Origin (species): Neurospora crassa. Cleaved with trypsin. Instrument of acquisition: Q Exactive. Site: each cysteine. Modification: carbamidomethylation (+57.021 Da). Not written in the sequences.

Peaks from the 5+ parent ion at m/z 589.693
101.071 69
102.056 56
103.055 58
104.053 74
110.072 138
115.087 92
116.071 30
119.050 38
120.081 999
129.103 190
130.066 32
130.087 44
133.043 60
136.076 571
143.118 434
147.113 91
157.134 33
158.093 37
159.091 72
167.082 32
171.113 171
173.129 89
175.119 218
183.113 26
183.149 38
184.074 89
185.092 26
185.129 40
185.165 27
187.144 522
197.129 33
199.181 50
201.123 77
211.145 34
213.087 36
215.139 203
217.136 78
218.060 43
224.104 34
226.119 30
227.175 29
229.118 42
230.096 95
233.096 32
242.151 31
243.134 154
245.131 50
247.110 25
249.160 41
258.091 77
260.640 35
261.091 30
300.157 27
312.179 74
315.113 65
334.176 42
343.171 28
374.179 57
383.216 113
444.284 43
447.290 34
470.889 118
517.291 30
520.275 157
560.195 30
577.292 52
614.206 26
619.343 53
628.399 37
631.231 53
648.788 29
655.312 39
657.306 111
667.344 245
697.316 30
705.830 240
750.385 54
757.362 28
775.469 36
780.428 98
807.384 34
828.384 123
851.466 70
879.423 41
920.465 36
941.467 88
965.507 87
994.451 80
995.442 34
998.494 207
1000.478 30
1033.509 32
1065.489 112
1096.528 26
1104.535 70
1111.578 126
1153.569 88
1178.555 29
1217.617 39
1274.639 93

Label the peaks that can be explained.
  175.119 y(1)+
  312.179 y(2)+
  383.216 y(3)+
  520.275 y(4)+
  260.640 y(4)++
  667.344 y(5)+
  334.176 y(5)++
  780.428 y(6)+
  851.466 y(7)+
  965.507 y(8)+
  1153.569 y(10)+
  577.292 y(10)++
  657.306 y(11)++
  705.830 y(12)++
  470.889 y(12)+++
  171.113 b(2)+
  242.151 b(3)+
  998.494 b(9)+
  1111.578 b(10)+
  1274.639 b(11)+
  158.093 y(1)-NH3+
  648.788 y(11)-NH3++
  697.316 y(12)-NH3++
  143.118 a(2)+
  157.134 int IA-CO
  185.129 int IA
  201.123 int DI-CO
  217.136 int FP-CO
  218.060 int CG
  229.118 int DI
  230.096 int PC-CO
  245.131 int FP
  258.091 int PC
  315.113 int PCG
  560.195 int PCGMN
  631.231 int PCGMNA
  102.056 imm(E)
  104.053 imm(M)
  110.072 imm(H)
  120.081 imm(F)
  133.043 imm(C(cam))
  136.076 imm(Y)

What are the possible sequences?
1. GIANLREEDIYLFPCGMNAIFHAHR (0.99)